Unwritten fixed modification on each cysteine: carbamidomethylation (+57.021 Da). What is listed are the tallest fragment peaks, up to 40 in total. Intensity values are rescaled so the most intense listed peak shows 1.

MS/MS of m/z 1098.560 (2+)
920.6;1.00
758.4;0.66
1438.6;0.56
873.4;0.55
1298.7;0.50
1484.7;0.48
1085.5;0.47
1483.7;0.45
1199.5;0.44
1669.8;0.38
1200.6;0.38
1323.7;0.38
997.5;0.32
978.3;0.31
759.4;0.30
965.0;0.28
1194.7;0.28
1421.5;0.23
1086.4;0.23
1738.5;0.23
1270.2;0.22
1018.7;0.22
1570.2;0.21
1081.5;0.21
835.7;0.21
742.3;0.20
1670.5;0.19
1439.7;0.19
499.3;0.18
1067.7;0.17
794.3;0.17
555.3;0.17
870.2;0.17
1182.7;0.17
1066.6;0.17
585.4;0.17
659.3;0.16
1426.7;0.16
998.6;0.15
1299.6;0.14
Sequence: AAVN(deam)GLWGKVNPDDVGGEALGR
Chance of being right: 95%
Could also be: none
Formula: C95H150N28O32
Monoisotopic mass: 2195.0971 Da
Bond coverage: 11 of 21
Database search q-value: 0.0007
Residues the ladder does not order: A1-V3, G5-L6, P12-D13, G16-R22
Matched peaks: 499.3 (a6), 659.3 (y7), 742.3 (a8 or y15(2+)), 758.4 (y8), 759.4 (y8 M+1), 835.7 (y16(2+)), 873.4 (y9), 920.6 (y18(2+)), 978.3 (y19(2+)), 997.5 (b10), 998.6 (b10 M+1), 1018.7 (y20-18(2+)), 1085.5 (y11), 1086.4 (y11 M+1), 1199.5 (y12), 1200.6 (y12 M+1), 1298.7 (y13), 1299.6 (y13 M+1), 1323.7 (b13), 1426.7 (y14), 1438.6 (b14), 1439.7 (b14 M+1), 1483.7 (y15), 1484.7 (y15 M+1), 1669.8 (y16)

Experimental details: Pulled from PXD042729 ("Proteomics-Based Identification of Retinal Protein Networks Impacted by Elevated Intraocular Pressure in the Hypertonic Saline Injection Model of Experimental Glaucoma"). The biological source of the sample is Rattus norvegicus. Enzymatic digestion was performed using trypsin. MS/MS acquired on LTQ Orbitrap Velos. Fragment masses are of low resolution, good to about 0.5 m/z.